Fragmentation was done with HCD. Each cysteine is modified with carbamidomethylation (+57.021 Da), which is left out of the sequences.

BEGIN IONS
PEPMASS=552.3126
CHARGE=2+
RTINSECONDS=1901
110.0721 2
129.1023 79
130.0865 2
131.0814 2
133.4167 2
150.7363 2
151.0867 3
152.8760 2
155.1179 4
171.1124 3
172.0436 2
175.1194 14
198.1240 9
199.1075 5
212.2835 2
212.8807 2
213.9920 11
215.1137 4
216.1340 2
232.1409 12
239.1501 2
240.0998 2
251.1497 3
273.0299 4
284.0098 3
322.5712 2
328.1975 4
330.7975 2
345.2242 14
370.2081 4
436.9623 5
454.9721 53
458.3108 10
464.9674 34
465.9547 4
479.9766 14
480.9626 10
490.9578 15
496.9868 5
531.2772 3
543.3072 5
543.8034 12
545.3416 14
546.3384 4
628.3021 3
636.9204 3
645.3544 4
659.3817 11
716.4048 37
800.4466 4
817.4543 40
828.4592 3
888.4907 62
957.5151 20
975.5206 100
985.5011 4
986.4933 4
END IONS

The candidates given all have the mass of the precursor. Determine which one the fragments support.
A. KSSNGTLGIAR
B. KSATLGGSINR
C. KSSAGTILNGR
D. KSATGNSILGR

Option D, KSATGNSILGR.

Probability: 0.99
Ion assignments:
175.1194	y1
232.1409	y2
345.2242	y3
458.3108	y4
545.3416	y5
659.3817	y6
716.4048	y7
817.4543	y8
888.4907	y9
975.5206	y10
216.1340	b2
215.1137	y2-NH3
328.1975	y3-NH3
957.5151	y10-H2O
198.1240	b2-H2O
199.1075	b2-NH3
370.2081	b4-H2O
628.3021	b7-H2O
543.3072	precursor-H2O++
543.8034	precursor-NH3++
171.1124	internal-LG